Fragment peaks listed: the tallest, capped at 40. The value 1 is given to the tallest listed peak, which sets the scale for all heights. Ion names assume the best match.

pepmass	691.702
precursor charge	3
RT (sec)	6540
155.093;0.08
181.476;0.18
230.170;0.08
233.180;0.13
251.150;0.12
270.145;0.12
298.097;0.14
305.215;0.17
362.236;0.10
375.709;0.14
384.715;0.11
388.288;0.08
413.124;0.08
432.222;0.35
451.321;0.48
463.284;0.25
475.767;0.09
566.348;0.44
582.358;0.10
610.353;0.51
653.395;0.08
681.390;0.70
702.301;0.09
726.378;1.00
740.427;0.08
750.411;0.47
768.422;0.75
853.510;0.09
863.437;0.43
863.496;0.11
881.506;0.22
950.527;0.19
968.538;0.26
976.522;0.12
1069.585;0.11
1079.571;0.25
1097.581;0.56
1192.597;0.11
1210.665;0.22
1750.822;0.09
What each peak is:
| m/z | ion |
|---|---|
| 251.15 | int LH |
| 298.10 | int HC[Carbamidomethyl] |
| 305.22 | tag ion |
| 362.24 | b1 |
| 413.12 | int HC[Carbamidomethyl]D |
| 432.22 | y4(2+) |
| 451.32 | y1 |
| 463.28 | b2 |
| 566.35 | y2 |
| 582.36 | a3 |
| 610.35 | b3 |
| 653.40 | a4 |
| 681.39 | b4 |
| 726.38 | y3 |
| 740.43 | a5 |
| 750.41 | b5-H2O |
| 768.42 | b5 |
| 853.51 | a6 |
| 863.44 | y4 |
| 863.50 | b6-H2O |
| 881.51 | b6 |
| 950.53 | b7-H2O |
| 968.54 | b7 |
| 976.52 | y5 |
| 1069.59 | a8 |
| 1079.57 | b8-H2O |
| 1097.58 | b8 |
| 1192.60 | y7 |
| 1210.67 | b9 |
Shortlist:
1) [TMTpro]-GTFASLSELHC[Carbamidomethyl]DK[TMTpro] (prob. 99%)
Backbone bonds with an ion: 12 of 12 | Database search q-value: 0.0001 | Precursor neutral mass: 2072.084 Da

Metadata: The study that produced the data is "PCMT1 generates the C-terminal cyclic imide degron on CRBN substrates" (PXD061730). The study covers Homo sapiens and Mus musculus. Sample conditions: run type: fraction series; material: hippocampus; tmt channels: wild type and Crbn knockout mice (4 each); fraction: 14. The protein sample was treated with trypsin for digestion. Acquisition details: instrument Orbitrap Eclipse, fragmentation HCD.